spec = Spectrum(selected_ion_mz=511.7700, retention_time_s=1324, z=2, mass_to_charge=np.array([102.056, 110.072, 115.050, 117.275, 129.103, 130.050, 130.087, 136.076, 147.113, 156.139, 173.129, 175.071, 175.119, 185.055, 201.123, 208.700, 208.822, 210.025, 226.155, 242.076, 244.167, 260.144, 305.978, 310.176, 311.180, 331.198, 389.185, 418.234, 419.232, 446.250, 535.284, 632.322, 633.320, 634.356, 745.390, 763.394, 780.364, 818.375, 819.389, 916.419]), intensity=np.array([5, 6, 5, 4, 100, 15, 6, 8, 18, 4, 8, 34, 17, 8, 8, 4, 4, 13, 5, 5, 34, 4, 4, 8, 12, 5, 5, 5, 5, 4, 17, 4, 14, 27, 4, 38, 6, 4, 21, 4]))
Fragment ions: 102.06: Imm-E | 175.12: y1 | 260.14: b2 | 389.19: b3 | 446.25: y8²⁺ | 535.28: y5 | 634.36: y6 | 745.39: y7-H2O | 763.39: y7
Top candidate: MKEVSSVSR - 99%
Modified residues: none
Molecular formula: C41H75N13O15S
Mass error: +2.8 ppm
Matched intensity: 24%
Backbone bonds with an ion: 5 of 8
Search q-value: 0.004
Protein's organism: Homo sapiens
Neutral mass: 1021.525 Da

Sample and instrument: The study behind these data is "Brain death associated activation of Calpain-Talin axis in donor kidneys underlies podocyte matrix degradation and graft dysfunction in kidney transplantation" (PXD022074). Taxon: Homo sapiens. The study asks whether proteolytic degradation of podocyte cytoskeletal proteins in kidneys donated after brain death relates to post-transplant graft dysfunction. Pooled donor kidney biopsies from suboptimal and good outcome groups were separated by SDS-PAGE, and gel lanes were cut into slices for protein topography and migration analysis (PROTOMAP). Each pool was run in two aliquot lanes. Recorded for this sample: run type: fraction series; material: kidney cortex biopsy, pooled; fraction: gel slice 05. Protease for the digest: trypsin. Spectrometer: Q Exactive HF.